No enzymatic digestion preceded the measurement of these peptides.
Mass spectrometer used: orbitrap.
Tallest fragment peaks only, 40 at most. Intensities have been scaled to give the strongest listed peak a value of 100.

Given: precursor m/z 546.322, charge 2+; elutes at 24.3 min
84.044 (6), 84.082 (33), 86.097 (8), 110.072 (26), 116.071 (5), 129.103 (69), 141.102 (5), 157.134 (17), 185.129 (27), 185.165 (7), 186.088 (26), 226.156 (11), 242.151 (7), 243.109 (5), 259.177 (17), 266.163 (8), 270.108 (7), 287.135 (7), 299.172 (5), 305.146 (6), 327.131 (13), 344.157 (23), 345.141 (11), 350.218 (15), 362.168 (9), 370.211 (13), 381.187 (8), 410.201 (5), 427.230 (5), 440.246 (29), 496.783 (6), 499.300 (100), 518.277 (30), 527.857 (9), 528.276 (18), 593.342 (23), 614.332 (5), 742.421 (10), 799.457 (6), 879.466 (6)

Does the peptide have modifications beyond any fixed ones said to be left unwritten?
Modifications to report: none.

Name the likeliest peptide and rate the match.
VLHKDPRQV
Confidence: 0.99

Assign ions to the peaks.
84.044 is immonium Q-NH3, 84.082 is immonium K-NH3, 86.097 is immonium L/I, 110.072 is immonium H, 185.165 is a2, 350.218 is b3, 381.187 is internal HKD, 440.246 is y7++, 496.783 is y8++, 499.300 is y4, 593.342 is b5, 614.332 is y5, 742.421 is y6, 879.466 is y7

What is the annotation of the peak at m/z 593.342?
That peak, m/z 593.342, is b5: the first 5 residues (VLHKD), charge 1+.